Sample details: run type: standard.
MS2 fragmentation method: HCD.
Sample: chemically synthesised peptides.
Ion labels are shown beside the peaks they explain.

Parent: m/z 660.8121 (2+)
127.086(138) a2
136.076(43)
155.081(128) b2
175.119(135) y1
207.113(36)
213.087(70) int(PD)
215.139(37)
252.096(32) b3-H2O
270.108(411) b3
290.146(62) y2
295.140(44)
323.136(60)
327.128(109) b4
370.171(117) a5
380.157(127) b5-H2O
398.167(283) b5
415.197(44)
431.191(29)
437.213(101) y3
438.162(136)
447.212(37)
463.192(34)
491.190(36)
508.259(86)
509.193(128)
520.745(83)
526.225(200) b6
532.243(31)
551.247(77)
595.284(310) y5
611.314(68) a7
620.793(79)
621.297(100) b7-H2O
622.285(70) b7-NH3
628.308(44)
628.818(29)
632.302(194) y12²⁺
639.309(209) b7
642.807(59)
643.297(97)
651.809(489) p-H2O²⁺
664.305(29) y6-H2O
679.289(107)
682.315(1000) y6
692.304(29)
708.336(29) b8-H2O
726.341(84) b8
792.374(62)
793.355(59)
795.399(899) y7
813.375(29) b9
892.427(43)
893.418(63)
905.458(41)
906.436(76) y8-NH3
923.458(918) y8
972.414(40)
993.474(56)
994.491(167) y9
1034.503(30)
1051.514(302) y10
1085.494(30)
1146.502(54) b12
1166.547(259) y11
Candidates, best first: {"GPDGAQLSSAFDR": 0.99}
Mods: none
Calculated mass: 1319.6106 Da
Mass error: -0.7 ppm
Precursor neutral mass: 1319.610 Da